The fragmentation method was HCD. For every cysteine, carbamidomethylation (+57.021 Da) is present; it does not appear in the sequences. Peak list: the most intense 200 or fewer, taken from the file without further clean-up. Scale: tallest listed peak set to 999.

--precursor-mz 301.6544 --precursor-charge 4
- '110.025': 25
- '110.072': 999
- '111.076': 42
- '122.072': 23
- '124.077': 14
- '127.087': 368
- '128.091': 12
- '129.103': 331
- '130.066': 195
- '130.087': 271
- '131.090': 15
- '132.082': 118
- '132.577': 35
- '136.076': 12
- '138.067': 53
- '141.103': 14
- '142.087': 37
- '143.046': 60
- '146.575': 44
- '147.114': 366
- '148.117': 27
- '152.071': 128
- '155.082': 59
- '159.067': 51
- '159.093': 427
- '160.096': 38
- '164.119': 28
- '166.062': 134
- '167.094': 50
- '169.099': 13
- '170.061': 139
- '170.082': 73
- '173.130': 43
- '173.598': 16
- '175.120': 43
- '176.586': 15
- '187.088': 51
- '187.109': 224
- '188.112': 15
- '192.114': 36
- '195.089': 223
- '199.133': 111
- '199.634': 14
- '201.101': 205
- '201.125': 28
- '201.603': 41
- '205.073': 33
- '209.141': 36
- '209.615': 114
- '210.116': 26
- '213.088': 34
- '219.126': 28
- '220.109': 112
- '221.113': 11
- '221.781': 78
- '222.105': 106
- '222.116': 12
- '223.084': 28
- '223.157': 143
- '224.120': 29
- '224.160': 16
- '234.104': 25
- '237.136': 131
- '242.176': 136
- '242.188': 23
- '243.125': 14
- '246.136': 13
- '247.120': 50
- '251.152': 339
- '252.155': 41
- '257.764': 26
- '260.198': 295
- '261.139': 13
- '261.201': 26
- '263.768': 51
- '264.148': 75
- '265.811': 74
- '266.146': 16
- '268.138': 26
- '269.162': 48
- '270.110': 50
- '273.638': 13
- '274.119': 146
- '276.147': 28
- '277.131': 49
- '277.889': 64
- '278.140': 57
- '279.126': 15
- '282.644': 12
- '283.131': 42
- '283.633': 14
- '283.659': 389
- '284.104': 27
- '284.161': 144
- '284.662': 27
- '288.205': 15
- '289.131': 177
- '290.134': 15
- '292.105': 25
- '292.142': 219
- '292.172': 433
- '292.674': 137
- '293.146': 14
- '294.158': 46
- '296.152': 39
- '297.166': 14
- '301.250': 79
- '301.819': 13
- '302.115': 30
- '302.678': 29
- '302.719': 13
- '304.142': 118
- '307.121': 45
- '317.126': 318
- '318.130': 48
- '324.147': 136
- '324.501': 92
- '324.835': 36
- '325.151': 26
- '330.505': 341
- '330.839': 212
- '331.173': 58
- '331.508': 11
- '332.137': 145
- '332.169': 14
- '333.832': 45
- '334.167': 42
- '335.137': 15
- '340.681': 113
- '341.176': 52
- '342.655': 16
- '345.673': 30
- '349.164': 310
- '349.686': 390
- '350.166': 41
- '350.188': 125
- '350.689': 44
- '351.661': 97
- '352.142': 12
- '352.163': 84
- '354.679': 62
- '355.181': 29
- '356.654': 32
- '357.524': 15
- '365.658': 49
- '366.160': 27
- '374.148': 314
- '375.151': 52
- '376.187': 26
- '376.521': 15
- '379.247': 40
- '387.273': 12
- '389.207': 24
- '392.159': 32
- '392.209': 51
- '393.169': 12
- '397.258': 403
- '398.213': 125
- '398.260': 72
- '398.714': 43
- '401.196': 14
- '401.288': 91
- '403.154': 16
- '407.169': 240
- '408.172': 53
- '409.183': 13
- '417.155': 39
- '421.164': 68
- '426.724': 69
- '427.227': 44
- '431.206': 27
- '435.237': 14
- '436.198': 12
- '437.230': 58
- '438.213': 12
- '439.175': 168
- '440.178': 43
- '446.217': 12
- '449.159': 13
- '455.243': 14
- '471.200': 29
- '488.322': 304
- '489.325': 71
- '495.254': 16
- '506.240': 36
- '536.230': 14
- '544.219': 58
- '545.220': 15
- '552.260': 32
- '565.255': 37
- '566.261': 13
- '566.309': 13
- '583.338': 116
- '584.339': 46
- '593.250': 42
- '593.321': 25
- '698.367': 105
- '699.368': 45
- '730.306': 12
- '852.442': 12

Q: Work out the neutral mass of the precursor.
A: 1202.588 Da, where the mass equals 4 times (m/z − 1.00728).

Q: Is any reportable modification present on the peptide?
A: No, nothing to report.

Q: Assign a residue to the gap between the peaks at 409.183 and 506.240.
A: Here the gap is 97.057, a match for proline (P) with its residue mass of 97.053.

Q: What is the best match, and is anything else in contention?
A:
  DVHGPDWHLK (prob. 99%)

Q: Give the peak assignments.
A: [(147.114, "y1"), (260.198, "y2"), (397.258, "y3"), (199.133, "y3^2+"), (583.338, "y4"), (292.172, "y4^2+"), (698.367, "y5"), (349.686, "y5^2+"), (398.213, "y6^2+"), (265.811, "y6^3+"), (852.442, "y7"), (426.724, "y7^2+"), (495.254, "y8^2+"), (330.505, "y8^3+"), (176.586, "b3^2+"), (409.183, "b4"), (506.240, "b5"), (129.103, "y1-H2O"), (130.087, "y1-NH3"), (242.188, "y2-H2O"), (379.247, "y3-H2O"), (566.309, "y4-NH3"), (283.659, "y4-NH3^2+"), (340.681, "y5-H2O^2+"), (341.176, "y5-NH3^2+"), (389.207, "y6-H2O^2+"), (187.109, "a2"), (270.110, "internal GPD"), (292.142, "internal HGP"), (294.158, "internal VHG"), (407.169, "internal HGPD"), (437.230, "internal WHL"), (439.175, "internal DWH"), (536.230, "internal PDWH"), (552.260, "internal DWHL"), (110.072, "immonium H"), (159.093, "immonium W"), (111.076, "immonium H isotope"), (131.090, "y1-NH3 isotope"), (148.117, "y1 isotope"), (160.096, "immonium W isotope"), (188.112, "a2 isotope"), (199.634, "y3^2+ isotope"), (261.201, "y2 isotope"), (266.146, "y6^3+ isotope"), (284.161, "y4-NH3^2+ isotope"), (284.662, "y4-NH3^2+ 2nd isotope"), (292.674, "y4^2+ isotope"), (293.146, "internal HGP isotope"), (330.839, "y8^3+ isotope"), (331.173, "y8^3+ 2nd isotope"), (331.508, "y8^3+ 3rd isotope"), (350.188, "y5^2+ isotope"), (350.689, "y5^2+ 2nd isotope"), (398.260, "y3 isotope"), (398.714, "y6^2+ isotope"), (408.172, "internal HGPD isotope"), (427.227, "y7^2+ isotope"), (440.178, "internal DWH isotope"), (584.339, "y4 isotope"), (699.368, "y5 isotope")]

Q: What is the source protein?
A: Neuroblast differentiation-associated protein AHNAK (AHNAK, Q09666), residues 739 to 748.

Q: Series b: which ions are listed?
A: b3, b4 and b5.